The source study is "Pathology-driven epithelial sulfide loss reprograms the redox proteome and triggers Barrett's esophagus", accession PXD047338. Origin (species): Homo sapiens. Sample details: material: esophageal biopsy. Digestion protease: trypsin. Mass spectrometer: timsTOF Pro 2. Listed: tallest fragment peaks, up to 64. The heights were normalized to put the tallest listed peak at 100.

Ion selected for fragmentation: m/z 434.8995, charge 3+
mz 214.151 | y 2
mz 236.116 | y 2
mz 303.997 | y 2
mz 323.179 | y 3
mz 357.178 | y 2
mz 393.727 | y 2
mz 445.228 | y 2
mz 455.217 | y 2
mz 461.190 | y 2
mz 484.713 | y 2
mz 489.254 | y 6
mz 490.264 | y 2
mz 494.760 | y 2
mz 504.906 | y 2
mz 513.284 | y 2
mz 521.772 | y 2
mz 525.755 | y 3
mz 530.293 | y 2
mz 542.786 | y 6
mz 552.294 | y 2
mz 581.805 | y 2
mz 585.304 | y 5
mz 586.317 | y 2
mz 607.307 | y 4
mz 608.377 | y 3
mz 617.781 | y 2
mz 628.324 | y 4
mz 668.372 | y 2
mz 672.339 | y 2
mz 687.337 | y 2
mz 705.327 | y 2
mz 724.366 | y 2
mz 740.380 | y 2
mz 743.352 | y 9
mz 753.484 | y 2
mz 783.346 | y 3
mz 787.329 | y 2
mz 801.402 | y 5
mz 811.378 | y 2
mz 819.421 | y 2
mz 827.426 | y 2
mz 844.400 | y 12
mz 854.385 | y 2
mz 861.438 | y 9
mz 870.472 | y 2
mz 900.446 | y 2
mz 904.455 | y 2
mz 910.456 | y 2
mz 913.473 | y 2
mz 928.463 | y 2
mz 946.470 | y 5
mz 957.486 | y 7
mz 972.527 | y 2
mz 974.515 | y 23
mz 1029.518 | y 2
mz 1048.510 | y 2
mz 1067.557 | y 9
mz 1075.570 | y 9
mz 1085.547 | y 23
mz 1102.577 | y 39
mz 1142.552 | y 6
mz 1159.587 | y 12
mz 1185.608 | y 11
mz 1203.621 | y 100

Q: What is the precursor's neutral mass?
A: Mass (neutral) 1301.677 Da, computed as (m/z − 1.00728) × 3.

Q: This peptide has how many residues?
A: A total of 10 residues.

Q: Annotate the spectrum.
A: 489.254 = y3 +WQR, 323.179 = y4^2 +R, 861.438 = y6 +TD, 974.515 = y7 +L, 1102.577 = y8 +Q, 1203.621 = y9 +T, 628.324 = y4-17, 743.352 = y5-17, 844.400 = y6-17, 957.486 = y7-17, 1085.547 = y8-17, 542.786 = y8-18^2, 1185.608 = y9-18

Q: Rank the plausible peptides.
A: VTQLTDRWQR
Confidence: almost certain